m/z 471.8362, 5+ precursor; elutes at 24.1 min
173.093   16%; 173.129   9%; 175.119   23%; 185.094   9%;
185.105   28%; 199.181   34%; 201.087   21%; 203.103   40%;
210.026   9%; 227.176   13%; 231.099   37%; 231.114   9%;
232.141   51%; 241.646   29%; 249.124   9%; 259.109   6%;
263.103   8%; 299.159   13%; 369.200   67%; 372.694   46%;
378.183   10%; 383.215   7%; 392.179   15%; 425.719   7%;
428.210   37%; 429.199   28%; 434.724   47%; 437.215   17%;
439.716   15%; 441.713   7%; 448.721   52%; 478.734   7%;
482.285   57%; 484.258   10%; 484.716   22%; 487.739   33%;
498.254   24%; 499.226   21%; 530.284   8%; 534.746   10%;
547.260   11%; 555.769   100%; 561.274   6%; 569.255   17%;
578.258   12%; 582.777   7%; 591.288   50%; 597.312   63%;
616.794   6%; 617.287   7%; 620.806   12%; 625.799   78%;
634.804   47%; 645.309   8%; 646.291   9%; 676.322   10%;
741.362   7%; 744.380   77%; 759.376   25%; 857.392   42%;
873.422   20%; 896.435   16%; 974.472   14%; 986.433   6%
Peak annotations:
- 175.12: y1
- 185.11: y3²⁺
- 203.10: internal TE-CO
- 231.10: internal TE
- 232.14: y2
- 241.65: y4²⁺
- 263.10: internal FD
- 299.16: y5²⁺
- 369.20: y3
- 372.69: y6²⁺
- 428.21: y7-H2O²⁺
- 437.22: y7²⁺
- 439.72: b8-H2O²⁺
- 448.72: b8²⁺
- 478.73: y8-H2O²⁺
- 482.29: y4
- 487.74: y8²⁺
- 498.25: b9²⁺
- 547.26: b10-NH3²⁺
- 555.77: b10²⁺
- 582.78: b11-NH3²⁺
- 591.29: b11²⁺
- 597.31: y5
- 625.80: b12-H2O²⁺
- 634.80: b12²⁺
- 741.36: b7-H2O
- 744.38: y6
- 759.38: b7
- 873.42: y7
- 896.44: b8
- 974.47: y8
Sequence: INRNSSSHVDASLTEFDLHGR - 99%
Modified residues: none
Elemental formula: C98H155N33O35
Calculated mass: 2354.1363 Da
Precursor mass error: +3.5 ppm
Matched intensity: 70%
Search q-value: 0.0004
Precursor neutral mass: 2354.145 Da

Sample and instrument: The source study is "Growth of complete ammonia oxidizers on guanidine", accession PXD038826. Sample organism: Candidatus Nitrospira inopinata. Digestion enzyme: trypsin. These are HCD spectra acquired on Q Exactive HF.